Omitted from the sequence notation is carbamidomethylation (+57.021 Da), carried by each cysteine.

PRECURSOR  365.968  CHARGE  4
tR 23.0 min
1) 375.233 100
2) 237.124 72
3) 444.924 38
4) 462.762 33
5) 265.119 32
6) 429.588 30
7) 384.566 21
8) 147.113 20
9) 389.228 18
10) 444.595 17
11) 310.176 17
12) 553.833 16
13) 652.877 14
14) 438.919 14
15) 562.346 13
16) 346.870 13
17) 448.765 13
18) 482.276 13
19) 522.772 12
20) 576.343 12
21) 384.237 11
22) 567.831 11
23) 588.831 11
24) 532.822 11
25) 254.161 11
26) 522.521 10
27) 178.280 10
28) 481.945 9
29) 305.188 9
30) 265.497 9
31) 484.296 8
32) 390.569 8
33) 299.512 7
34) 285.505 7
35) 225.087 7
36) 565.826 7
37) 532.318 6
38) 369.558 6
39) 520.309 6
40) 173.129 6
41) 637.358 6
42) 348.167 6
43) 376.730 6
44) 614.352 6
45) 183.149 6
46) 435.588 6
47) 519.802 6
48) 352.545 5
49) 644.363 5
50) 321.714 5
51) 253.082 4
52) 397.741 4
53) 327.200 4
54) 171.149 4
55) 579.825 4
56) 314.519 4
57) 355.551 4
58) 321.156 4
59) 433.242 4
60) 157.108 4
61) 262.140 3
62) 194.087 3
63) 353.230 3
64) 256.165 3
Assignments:
| m/z | ion |
|---|---|
| 147.11 | y1 |
| 310.18 | y2 |
| 520.31 | y4 |
| 327.20 | y7+++ |
| 652.88 | y10++ |
| 435.59 | y10+++ |
| 254.16 | b2 |
| 353.23 | b3 |
| 482.28 | b4 |
| 397.74 | b6++ |
| 265.50 | b6+++ |
| 314.52 | b7+++ |
| 519.80 | b8++ |
| 346.87 | b8+++ |
| 576.34 | b9++ |
| 384.57 | b9+++ |
| 438.92 | b10+++ |
| 644.36 | y10-NH3++ |
| 389.23 | b6-NH3++ |
| 462.76 | b7-NH3++ |
| 567.83 | b9-NH3++ |
Sequence: RPVERRFPIYK - 99%
Modified residues: none; Calculated monoisotopic mass: 1459.8412 Da; Protein: General transcription factor 3C polypeptide 2 (GTF3C2, Q8WUA4); Protein positions: 746-756; Species: Homo sapiens; Precursor neutral mass: 1459.843 Da

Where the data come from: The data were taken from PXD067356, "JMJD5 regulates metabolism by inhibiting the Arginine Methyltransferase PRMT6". Species in the dataset: Homo sapiens and Mus musculus. Sample conditions: genotype: JMJD5 wild type. Digested with trypsin. Fragmentation was carried out by HCD, with Orbitrap Fusion Lumos as the instrument.